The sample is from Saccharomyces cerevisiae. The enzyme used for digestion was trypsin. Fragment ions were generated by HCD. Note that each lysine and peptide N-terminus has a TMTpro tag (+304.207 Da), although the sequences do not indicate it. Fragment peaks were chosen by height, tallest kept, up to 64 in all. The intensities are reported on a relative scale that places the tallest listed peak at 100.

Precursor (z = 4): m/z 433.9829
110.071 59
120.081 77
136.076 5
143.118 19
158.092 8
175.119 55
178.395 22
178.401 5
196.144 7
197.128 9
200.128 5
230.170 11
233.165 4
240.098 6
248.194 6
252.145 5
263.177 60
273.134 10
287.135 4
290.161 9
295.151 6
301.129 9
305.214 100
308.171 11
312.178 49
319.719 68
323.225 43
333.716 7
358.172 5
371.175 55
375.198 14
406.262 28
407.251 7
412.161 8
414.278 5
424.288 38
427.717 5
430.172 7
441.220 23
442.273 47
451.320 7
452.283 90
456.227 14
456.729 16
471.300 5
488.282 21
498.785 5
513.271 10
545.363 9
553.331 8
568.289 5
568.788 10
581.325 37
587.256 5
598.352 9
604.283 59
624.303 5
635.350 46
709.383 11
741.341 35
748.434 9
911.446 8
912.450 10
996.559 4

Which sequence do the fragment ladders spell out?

The 4+ precursor at m/z 433.9829 corresponds to a neutral mass of 1731.902 Da.

y series, C-terminal end first, starting from the mass of water plus a proton (19.018):
y1 175.119: +156.101 = R
y2 312.178: +137.059 = H
y3 441.220: +129.042 = E
y4 604.283: +163.063 = Y
y5 741.341: +137.058 = H
y7 911.446: +170.105 = perhaps A + V, or G + L/I (order unknown)
From the final y ion to the full peptide (MH+): 821.46 = a gap, left open

Series: b; read from: N-terminus; start: a proton (1.007):
b1 452.283: +451.276 = F with the terminal +304.21
b2 581.325: +129.042 = E
b3 709.383: +128.058 = Q

Given the precursor mass, the b ion at 709.383 and the y ion at 911.446 break bonds that are 113.09 apart: L/I

Reading, N- to C-terminus: FEQL[170.105]HYEHR (unresolved stretches are given as masses). L = Leu or Ile.

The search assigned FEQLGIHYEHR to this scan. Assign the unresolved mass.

The gap of 170.105 is GI, calculated 170.106.
The peptide's calculated mass is 1731.902 Da.

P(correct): 0.99
Ions assigned: {"tag ion": 305.214, "b1": 452.283, "imm F": 120.081, "imm H": 110.071, "y4": 604.283, "y1": 175.119, "y5++": 371.175, "y2": 312.178, "a1": 424.288, "b2": 581.325, "y5": 741.341, "y3": 441.220, "y7++ 13C": 456.729, "y7++": 456.227, "b3": 709.383, "int. GIH": 308.171, "int. HY-CO": 273.134, "int. HY": 301.129, "y7": 911.446, "int. HYE-H2O": 412.161, "y1-NH3": 158.092, "a2": 553.331, "int. HYE": 430.172, "y2-NH3": 295.151, "y9-NH3++": 568.289, "y4-NH3": 587.256, "imm Y": 136.076, "y6++": 427.717}